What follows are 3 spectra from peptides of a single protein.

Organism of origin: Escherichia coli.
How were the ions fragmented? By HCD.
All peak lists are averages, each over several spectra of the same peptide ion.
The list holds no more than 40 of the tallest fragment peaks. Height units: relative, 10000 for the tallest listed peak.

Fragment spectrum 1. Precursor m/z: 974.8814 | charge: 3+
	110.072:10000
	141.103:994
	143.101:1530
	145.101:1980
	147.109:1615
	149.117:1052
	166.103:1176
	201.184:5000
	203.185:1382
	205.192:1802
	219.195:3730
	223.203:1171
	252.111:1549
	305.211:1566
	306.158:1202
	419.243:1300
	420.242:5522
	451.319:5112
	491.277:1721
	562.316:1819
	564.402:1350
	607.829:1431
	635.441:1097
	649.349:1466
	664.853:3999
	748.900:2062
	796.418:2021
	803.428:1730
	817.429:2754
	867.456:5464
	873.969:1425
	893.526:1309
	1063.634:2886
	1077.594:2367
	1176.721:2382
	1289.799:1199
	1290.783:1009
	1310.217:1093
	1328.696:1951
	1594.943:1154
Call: (+304.21)-DAASFAPLHNPAHLIGIEEALK(+304.21) - secure
Peaks accounted for: 451.319: y(1) | 564.402: y(2) | 635.441: y(3) | 893.526: y(5) | 1063.634: y(7) | 1176.721: y(8) | 1289.799: y(9) | 1594.943: y(12) | 420.242: b(1) | 491.277: b(2) | 562.316: b(3) | 649.349: b(4) | 796.418: b(5) | 867.456: b(6) | 1077.594: b(8) | 607.829: b(9)++ | 1328.696: b(10) | 664.853: b(10)++ | 748.900: b(12)++ | 817.429: b(13)++ | 873.969: b(14)++ | 252.111: int. HN | 306.158: int. PAH | 419.243: int. APLH | 110.072: imm H | 305.211: tag ion | 1290.783: y(9) M+1

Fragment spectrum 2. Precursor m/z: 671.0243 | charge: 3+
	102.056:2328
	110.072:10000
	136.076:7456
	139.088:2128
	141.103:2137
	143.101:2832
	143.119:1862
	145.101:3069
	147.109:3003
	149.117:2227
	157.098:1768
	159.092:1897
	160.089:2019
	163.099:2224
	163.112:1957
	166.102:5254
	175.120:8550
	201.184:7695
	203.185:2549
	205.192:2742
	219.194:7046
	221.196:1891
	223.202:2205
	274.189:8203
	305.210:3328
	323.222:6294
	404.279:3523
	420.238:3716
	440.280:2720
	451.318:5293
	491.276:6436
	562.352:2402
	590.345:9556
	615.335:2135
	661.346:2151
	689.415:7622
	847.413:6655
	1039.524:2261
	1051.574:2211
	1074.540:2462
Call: (+304.21)-DAVVFTGGIGENAAMVR - secure
Peaks accounted for: 175.120: y(1) | 274.189: y(2) | 661.346: y(6) | 847.413: y(8) | 1074.540: y(11) | 420.238: b(1) | 491.276: b(2) | 590.345: b(3) | 689.415: b(4) | 1051.574: b(8) | 562.352: a(3) | 102.056: imm E | 305.210: tag ion

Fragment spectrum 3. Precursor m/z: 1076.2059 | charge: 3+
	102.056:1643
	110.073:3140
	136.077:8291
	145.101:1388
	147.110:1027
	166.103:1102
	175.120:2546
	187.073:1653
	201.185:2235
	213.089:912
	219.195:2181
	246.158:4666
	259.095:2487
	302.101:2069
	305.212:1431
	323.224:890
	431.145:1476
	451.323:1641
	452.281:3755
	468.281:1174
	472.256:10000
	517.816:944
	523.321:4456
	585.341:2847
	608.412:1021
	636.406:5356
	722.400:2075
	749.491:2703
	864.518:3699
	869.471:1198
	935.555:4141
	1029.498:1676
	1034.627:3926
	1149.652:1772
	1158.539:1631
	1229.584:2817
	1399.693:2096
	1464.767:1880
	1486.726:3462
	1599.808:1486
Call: (+304.21)-FAIIDAVN(+0.98)GEEYLSGLAEC(+57.02)FHLPEAR - secure
Peaks accounted for: 175.120: y(1) | 246.158: y(2) | 472.256: y(4) | 585.341: y(5) | 722.400: y(6) | 869.471: y(7) | 1029.498: y(8) | 1158.539: y(9) | 1229.584: y(10) | 1399.693: y(12) | 1486.726: y(13) | 1599.808: y(14) | 452.281: b(1) | 523.321: b(2) | 636.406: b(3) | 749.491: b(4) | 864.518: b(5) | 935.555: b(6) | 1034.627: b(7) | 1149.652: b(8) | 1464.767: b(11) | 608.412: a(3) | 187.073: int. DA | 259.095: int. EE | 302.101: int. N(+0.98)GE | 431.145: int. N(+0.98)GEE | 102.056: imm E | 110.073: imm H | 136.077: imm Y | 305.212: tag ion

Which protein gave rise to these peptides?
Acetate kinase (ackA, P0A6A3).

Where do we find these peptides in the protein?
FAIIDAVNGEEYLSGLAECFHLPEAR (18-43), DAASFAPLHNPAHLIGIEEALK (115-136), DAVVFTGGIGENAAMVR (326-342).

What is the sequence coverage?
They cover 65 of 400 residues (16%).